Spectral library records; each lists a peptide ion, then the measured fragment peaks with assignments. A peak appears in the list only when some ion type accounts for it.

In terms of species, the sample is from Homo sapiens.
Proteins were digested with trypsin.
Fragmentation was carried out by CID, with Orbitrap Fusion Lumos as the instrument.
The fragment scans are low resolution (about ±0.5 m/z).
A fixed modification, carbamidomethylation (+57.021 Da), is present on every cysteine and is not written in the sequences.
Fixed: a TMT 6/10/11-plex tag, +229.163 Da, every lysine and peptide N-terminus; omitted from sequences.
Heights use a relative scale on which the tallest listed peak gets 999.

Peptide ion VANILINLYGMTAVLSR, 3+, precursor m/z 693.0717
mass=262.2;height=147 y2
mass=375.3;height=122 y3
mass=474.3;height=231 y4
mass=541.0;height=999 b8^2
mass=545.4;height=175 y5
mass=622.3;height=313 b9^2
mass=646.5;height=104 y6
mass=651.1;height=360 b10^2
mass=740.6;height=124 b5
mass=767.1;height=257 b12^2
mass=777.5;height=103 y7
mass=793.6;height=652 b13-H2O^2
mass=802.6;height=208 b13^2
mass=834.4;height=365 y8
mass=852.1;height=670 b14^2
mass=908.7;height=878 b15^2
mass=952.2;height=387 b16^2
mass=997.6;height=304 y9
mass=998.5;height=122 y9 M+1
Confidence: 99%

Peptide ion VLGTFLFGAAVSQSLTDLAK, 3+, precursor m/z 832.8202
mass=376.3;height=388 y1
mass=377.3;height=65 y1 M+1
mass=447.4;height=163 y2
mass=560.5;height=54 y3
mass=604.1;height=139 b10^2
mass=653.4;height=85 b11^2
mass=675.5;height=90 y4
mass=745.5;height=39 y13^2
mass=747.6;height=61 b5
mass=776.5;height=109 y5
mass=804.7;height=125 b14^2
mass=852.2;height=114 b15-H2O^2
mass=889.6;height=49 y6
mass=911.8;height=130 b16^2
mass=960.1;height=51 b17-H2O^2
mass=969.4;height=132 b17^2
mass=976.6;height=53 y7
mass=1007.7;height=68 b7
mass=1025.9;height=308 b18^2
mass=1061.4;height=999 b19^2
mass=1135.7;height=62 b9
mass=1206.7;height=49 b10
mass=1207.7;height=41 b10 M+1
mass=1305.8;height=129 b11
mass=1306.8;height=109 b11 M+1
Confidence: 99%

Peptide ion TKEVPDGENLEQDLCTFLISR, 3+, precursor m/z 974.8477
mass=409.2;height=193 b3^2
mass=458.8;height=220 b4^2
mass=564.9;height=999 b6^2
mass=635.4;height=109 y5
mass=657.8;height=182 b8^2
mass=715.0;height=416 b9^2
mass=736.5;height=110 y6
mass=771.7;height=355 b10^2
mass=817.6;height=97 b3
mass=836.0;height=630 b11^2
mass=896.5;height=252 y7
mass=897.6;height=105 y7 M+1
mass=900.1;height=269 b12^2
mass=916.6;height=302 b4
mass=917.6;height=82 b4 M+1
mass=957.6;height=598 b13^2
mass=1004.3;height=110 y17^2
mass=1009.6;height=389 y8
mass=1010.6;height=87 y8 M+1
mass=1014.1;height=160 b14^2
mass=1094.2;height=127 b15^2
mass=1124.6;height=286 y9
mass=1125.7;height=78 y9 M+1
mass=1128.8;height=140 b6
mass=1135.8;height=78 b16-H2O^2
mass=1209.2;height=120 b17-H2O^2
mass=1218.2;height=152 b17^2
mass=1252.6;height=360 y10
mass=1253.5;height=157 y10 M+1
mass=1274.8;height=330 b18^2
mass=1314.7;height=74 b8
mass=1331.3;height=211 b19^2
mass=1374.7;height=124 b20^2
mass=1381.7;height=271 y11
mass=1777.9;height=69 y15-NH3
mass=1794.8;height=252 y15
mass=1795.9;height=96 y15 M+1
Confidence: 99%

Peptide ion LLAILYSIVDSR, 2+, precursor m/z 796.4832
mass=262.2;height=344 y2
mass=456.4;height=270 b2
mass=527.4;height=449 b3
mass=640.5;height=291 b4
mass=676.4;height=217 y6
mass=787.5;height=506 prec-H2O^2
mass=839.6;height=310 y7
mass=916.7;height=245 b6
mass=952.6;height=394 y8
mass=1065.6;height=193 y9
mass=1136.7;height=353 y10
mass=1249.9;height=540 y11
mass=1330.8;height=999 b10
Confidence: 99%